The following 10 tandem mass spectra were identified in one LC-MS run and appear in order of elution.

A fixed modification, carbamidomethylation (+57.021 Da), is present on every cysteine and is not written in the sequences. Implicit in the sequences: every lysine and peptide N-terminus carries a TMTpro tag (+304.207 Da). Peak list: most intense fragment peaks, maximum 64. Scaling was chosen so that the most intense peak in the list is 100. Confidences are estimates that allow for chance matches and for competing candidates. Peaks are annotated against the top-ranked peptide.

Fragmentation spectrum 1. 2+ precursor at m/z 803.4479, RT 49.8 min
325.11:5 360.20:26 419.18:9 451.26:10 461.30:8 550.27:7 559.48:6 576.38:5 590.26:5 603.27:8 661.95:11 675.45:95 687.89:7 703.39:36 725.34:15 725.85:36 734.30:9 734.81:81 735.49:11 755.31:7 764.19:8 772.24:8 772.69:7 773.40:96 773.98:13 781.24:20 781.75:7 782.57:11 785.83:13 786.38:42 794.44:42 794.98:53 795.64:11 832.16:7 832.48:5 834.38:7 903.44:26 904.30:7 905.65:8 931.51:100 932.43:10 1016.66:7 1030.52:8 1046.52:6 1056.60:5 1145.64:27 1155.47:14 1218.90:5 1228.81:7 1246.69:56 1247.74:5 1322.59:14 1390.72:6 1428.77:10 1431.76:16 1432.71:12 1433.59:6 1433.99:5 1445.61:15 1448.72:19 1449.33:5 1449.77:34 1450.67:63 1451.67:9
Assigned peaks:
y3	360.20
y5	590.26
y6	703.39
y7	832.48
y8	931.51
y9	1046.52
y10	1145.64
b1	461.30
b3	675.45
b5	903.44
b6	1016.66
b7^2	559.48
b8	1246.69
b9^2	687.89
b10	1431.76
b8-18	1228.81
prec-18^2	794.44
b5 iso1	904.30
y8 iso1	932.43
b8 iso1	1247.74
b10 iso1	1432.71
Likeliest peptide: RVDVELTEQGR
Match confidence: confident
Competing matches: nothing close
Precursor error: +0.4 ppm | Cleavages seen: 10 of 10 | Protein match: Transcriptional regulator, MarR family (KY5_4955, A0A291QEU4) | Measured neutral mass: 1604.881 Da | Order taken from the database: none

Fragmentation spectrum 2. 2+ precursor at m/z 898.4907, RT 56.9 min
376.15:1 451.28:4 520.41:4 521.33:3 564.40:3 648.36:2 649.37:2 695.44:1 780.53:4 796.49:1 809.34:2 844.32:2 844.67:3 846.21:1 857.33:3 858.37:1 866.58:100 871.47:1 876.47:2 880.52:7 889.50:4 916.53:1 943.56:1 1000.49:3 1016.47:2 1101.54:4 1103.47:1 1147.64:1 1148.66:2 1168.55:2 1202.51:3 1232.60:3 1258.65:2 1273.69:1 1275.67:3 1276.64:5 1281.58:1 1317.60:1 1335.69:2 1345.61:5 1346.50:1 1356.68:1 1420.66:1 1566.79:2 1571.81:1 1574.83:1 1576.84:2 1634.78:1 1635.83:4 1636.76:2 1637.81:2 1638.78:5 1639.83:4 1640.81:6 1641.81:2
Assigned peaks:
y1	451.28
y2	564.40
y4	780.53
y6	1000.49
y7	1101.54
y8	1202.51
b7	1016.47
b8	1103.47
b9	1232.60
b10	1345.61
prec-18^2	889.50
b10 iso1	1346.50
Likeliest peptide: AM(+15.99)ATTGYSELK
Match confidence: probable
Competing matches: nothing close
Precursor error: -0.8 ppm | Cleavages seen: 7 of 10 | Measured neutral mass: 1794.967 Da | Order taken from the database: A1-A3, G6-Y7

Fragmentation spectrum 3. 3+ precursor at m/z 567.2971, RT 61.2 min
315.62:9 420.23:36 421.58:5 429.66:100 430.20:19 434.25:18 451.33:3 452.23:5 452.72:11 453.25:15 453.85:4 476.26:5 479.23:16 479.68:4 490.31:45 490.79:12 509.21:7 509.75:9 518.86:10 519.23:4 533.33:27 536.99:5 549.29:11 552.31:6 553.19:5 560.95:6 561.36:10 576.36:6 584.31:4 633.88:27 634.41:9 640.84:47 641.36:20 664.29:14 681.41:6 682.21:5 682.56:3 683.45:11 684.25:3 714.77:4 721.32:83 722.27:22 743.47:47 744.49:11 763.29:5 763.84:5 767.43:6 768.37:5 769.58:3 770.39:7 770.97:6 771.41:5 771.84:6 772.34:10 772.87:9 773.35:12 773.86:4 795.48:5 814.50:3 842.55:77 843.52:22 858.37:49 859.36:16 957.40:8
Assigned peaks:
y3	434.25
y4	549.29
y5	664.29
y6	721.32
y7	858.37
y7^2	429.66
y8	957.40
y8^2	479.23
y10^2	584.31
y11^2	640.84
b1	420.23
b2	533.33
b4	743.47
b5	842.55
b6^2	490.31
b7^2	518.86
b8^2	576.36
b9^2	633.88
b10^2	683.45
prec-18^3	561.36
y6 iso1	722.27
b4 iso1	744.49
b5 iso1	843.52
y7 iso1	859.36
Likeliest peptide: DLPLVHGDDVCR
Match confidence: confident
Competing matches: nothing close
Precursor error: +0.6 ppm | Cleavages seen: 9 of 11 | Protein match: Transcriptional regulatory protein CutR (KY5_5991, A0A291QH18) | Measured neutral mass: 1698.869 Da | Order taken from the database: P3-L4, C11-R12

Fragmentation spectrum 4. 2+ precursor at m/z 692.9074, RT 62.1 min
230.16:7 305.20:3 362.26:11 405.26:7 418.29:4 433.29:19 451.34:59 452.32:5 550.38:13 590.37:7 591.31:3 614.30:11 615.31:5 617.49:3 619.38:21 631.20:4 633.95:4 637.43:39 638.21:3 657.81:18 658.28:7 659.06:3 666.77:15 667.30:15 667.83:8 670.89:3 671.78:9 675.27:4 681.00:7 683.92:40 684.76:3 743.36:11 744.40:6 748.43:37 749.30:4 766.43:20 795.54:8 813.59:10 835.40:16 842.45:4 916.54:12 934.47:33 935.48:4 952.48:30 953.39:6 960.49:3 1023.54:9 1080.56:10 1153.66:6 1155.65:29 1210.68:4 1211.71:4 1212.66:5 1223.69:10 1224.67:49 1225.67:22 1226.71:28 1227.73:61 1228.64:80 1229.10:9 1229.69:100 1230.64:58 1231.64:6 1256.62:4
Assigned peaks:
y1	451.34
y2	550.38
y3	637.43
y4	766.43
y5	952.48
y6	1023.54
b1	362.26
b2	433.29
b3	619.38
b4	748.43
b5	835.40
b6	934.47
b6-18	916.54
a2	405.26
prec-18^2	683.92
y1 iso1	452.32
b4 iso1	749.30
y5 iso1	953.39
Likeliest peptide: GAWESVK
Match confidence: confident
Competing matches: nothing close
Precursor error: -0.4 ppm | Cleavages seen: 6 of 6 | Measured neutral mass: 1383.800 Da | Order taken from the database: none

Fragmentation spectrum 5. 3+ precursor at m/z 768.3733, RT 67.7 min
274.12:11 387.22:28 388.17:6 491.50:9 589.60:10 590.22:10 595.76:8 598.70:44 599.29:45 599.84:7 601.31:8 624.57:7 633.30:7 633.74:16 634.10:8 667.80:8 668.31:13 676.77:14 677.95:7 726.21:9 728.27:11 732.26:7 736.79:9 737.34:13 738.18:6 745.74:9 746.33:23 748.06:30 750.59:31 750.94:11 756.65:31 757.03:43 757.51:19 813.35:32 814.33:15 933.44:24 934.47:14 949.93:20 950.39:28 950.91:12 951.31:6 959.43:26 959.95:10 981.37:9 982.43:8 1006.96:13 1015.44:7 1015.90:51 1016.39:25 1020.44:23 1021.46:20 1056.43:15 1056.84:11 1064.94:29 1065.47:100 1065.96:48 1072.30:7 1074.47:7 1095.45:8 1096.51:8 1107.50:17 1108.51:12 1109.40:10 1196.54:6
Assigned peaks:
y2	274.12
y3	387.22
y5	601.31
y8	933.44
y9	1020.44
y10	1107.50
y14^2	746.33
b3	726.21
b4	813.35
b6	981.37
b7	1095.45
b8	1196.54
b8^2	598.70
b16^2	1015.90
b17^2	1065.47
y11-18^2	595.76
y14-18^2	736.79
b9-18^2	633.30
b10-18^2	676.77
b15-18^2	949.93
y3 iso1	388.17
b4 iso1	814.33
y8 iso1	934.47
y10 iso1	1108.51
Likeliest peptide: FCNSPANTSSGDCTLLVR
Match confidence: probable
Competing matches: nothing close
Precursor error: -1.1 ppm | Cleavages seen: 11 of 17 | Protein match: Lipoprotein (KY5_0159c, A0A291Q0Z9) | Measured neutral mass: 2302.098 Da | Order taken from the database: F1-N3, P5-A6, G11-C13, T14-L15

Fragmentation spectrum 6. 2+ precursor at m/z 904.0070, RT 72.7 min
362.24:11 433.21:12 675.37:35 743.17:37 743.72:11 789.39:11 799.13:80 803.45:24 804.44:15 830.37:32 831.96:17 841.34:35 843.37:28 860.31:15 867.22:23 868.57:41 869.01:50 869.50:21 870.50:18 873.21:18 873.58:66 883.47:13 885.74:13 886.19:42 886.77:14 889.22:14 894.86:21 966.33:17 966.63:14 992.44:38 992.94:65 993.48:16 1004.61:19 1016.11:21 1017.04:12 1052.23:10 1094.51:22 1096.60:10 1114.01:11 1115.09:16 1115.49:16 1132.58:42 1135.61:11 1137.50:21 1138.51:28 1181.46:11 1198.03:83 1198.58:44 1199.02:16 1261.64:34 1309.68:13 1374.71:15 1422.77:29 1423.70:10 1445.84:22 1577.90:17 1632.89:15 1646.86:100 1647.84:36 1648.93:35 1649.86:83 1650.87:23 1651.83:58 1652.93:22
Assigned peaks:
y9	841.34
y10	1004.61
y11	1132.58
y12	1261.64
y13	1374.71
y14	1445.84
b1	362.24
b2	433.21
b4	675.37
b5	803.45
b6	966.63
b8	1094.51
b9	1181.46
b11	1309.68
b12	1422.77
b14	1632.89
prec-18^2	894.86
b5 iso1	804.44
b12 iso1	1423.70
Likeliest peptide: GALEQYGASGALPLR
Match confidence: confident
Competing matches: nothing close
Precursor error: +1.9 ppm | Cleavages seen: 11 of 14 | Protein match: Putative iron-regulated membrane protein, Iron-uptake factor PiuB (KY5_7653, A0A291QLU1) | Measured neutral mass: 1805.999 Da | Order taken from the database: G7-A8, G10-A11, P13-L14

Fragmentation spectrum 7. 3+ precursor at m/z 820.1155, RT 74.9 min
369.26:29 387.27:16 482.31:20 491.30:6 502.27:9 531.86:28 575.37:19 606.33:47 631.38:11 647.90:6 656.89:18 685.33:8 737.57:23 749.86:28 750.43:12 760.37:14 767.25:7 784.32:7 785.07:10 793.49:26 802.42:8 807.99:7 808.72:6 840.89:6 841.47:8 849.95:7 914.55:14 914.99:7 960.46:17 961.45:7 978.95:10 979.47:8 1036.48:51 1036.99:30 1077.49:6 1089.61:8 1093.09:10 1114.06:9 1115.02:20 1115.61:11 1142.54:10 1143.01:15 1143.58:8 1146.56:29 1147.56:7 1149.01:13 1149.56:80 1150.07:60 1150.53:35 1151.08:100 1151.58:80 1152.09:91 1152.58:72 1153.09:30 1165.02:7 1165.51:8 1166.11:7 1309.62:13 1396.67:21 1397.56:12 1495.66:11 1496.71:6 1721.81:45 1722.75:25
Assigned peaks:
y3	387.27
y4	502.27
y5	631.38
y6	760.37
y8	960.46
y9	1089.61
y10	1146.56
y11	1309.62
y12	1396.67
y13	1495.66
y15	1721.81
b1	737.57
b3^2	482.31
b4^2	531.86
b5^2	575.37
b6^2	656.89
b7^2	685.33
b8^2	749.86
b9^2	793.49
b10^2	849.95
b11^2	914.55
b12^2	978.95
b13^2	1036.48
b14^2	1093.09
b15^2	1143.01
b10-18^2	840.89
y3-18 or b1^2	369.26
y8 iso1	961.45
y10 iso1	1147.56
y12 iso1	1397.56
y13 iso1	1496.71
y15 iso1	1722.75
Likeliest peptide: KPEVSYGESIEEDLVR
Match confidence: confident
Competing matches: nothing close
Precursor error: -0.1 ppm | Cleavages seen: 14 of 15 | Protein match: tRNA nucleotidyltransferase (KY5_4047c, A0A291QC85) | Measured neutral mass: 2457.325 Da | Order taken from the database: P2-E3

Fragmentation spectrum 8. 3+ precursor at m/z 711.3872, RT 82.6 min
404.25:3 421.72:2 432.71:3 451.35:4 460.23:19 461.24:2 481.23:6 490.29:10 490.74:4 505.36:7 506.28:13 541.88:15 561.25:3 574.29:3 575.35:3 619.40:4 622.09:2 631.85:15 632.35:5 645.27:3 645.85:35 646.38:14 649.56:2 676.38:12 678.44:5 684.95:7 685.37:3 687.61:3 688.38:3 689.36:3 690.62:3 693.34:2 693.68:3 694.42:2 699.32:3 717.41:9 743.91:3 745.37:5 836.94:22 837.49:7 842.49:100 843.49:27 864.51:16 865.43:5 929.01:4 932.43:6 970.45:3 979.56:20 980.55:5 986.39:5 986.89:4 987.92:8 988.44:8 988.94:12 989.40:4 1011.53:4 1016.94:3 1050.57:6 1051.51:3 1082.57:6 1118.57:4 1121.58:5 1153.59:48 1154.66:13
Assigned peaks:
y4	460.23
y5	575.35
y6	646.38
y7	745.37
y8	842.49
y8^2	421.72
y9	979.56
y9^2	490.29
y10	1050.57
y11	1121.58
b1	404.25
b2	505.36
b4	717.41
b5	864.51
b6	1011.53
b6^2	506.28
b7	1082.57
b7^2	541.88
b8	1153.59
b9^2	645.85
b10^2	694.42
b11^2	743.91
b13^2	836.94
b15^2	929.01
y4 iso1	461.24
y8 iso1	843.49
b5 iso1	865.43
y9 iso1	980.55
y10 iso1	1051.51
b8 iso1	1154.66
Likeliest peptide: VTPDFFAAHPVADLATR
Match confidence: confident
Competing matches: nothing close
Precursor error: +0.5 ppm | Cleavages seen: 13 of 16 | Protein match: Formate dehydrogenase oxidoreductase protein (KY5_1960, A0A291Q608) | Measured neutral mass: 2131.140 Da | Order taken from the database: P3-D4, L14-A15, T16-R17

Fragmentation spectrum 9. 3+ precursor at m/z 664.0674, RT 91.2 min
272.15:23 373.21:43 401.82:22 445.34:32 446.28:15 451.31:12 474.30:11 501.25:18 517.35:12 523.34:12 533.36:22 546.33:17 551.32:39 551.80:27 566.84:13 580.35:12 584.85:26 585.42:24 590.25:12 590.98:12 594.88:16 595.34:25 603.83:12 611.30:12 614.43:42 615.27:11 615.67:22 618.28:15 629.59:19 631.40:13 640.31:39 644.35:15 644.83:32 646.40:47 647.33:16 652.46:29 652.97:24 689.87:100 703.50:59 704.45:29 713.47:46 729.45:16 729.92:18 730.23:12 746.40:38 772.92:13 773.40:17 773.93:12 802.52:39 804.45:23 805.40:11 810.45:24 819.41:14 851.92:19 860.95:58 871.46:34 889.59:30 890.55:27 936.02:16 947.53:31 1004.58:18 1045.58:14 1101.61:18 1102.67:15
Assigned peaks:
y4	446.28
y5	533.36
y6	646.40
y8	804.45
y10	1004.58
y11	1101.61
y11^2	551.32
y12^2	594.88
b5	802.52
b6	889.59
b12^2	729.92
b13^2	772.92
b9-18^2	584.85
y13^2 or b10^2	644.35
b4 or y7	703.50
y6 iso1	647.33
y8 iso1	805.40
y11 iso1	1102.67
Likeliest peptide: VSVLVSPSLTGISTLGR
Match confidence: confident
Competing matches: nothing close
Precursor error: +0.4 ppm | Cleavages seen: 7 of 16 | Protein match: Uncharacterized protein (KY5_0716, A0A291Q2N8) | Measured neutral mass: 1989.180 Da | Order taken from the database: V1-V5, S8-L9, T10-G11, T14-R17

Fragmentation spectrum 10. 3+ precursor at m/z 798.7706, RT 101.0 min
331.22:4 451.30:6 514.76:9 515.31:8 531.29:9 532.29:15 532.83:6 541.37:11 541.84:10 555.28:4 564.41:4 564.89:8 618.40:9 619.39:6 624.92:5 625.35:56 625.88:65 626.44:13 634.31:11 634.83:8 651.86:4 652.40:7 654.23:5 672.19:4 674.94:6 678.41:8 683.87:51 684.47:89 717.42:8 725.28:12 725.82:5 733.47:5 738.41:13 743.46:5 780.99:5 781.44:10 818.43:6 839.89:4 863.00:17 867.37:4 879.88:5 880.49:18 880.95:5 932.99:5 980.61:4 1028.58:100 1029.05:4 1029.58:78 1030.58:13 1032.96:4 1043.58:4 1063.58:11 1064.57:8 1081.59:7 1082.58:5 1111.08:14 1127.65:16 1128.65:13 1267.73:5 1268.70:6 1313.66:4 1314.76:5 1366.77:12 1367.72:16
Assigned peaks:
y3	331.22
y5	531.29
y6	618.40
y7	717.42
y8	818.43
y10	1028.58
y10^2	514.76
y11	1127.65
y11^2	564.41
y12	1313.66
b5	738.41
b6	867.37
b7	980.61
b8	1081.59
b8^2	541.37
b9	1267.73
b10	1366.77
b10^2	683.87
b19^2	1111.08
y11-18^2	555.28
b8-18	1063.58
b10-18^2	674.94
b9^2 or b4-17	634.31
b14-18^2 or b14-17^2	880.49
b8-18 iso1	1064.57
b8 iso1	1082.58
y11 iso1	1128.65
Likeliest peptide: AAGFSELTWVPLTVSEAGVR
Match confidence: confident
Competing matches: nothing close
Precursor error: -0.7 ppm | Cleavages seen: 12 of 19 | Protein match: Methyltransferase (KY5_0115, A0A291Q0T4) | Measured neutral mass: 2393.290 Da | Order taken from the database: A1-S5, P11-L12, E16-A17, G18-V19

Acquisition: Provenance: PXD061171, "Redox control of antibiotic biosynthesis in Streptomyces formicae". Sample from Streptomyces formicae. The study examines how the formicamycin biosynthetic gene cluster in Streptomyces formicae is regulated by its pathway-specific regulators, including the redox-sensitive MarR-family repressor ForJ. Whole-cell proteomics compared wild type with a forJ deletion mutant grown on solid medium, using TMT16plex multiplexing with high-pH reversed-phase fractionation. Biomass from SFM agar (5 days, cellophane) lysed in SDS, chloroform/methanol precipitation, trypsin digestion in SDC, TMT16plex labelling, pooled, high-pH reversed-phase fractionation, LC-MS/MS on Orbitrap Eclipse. Proteolysis was carried out with trypsin. Acquired on Orbitrap Eclipse with CID. The fragment scans are low resolution (about ±0.5 m/z).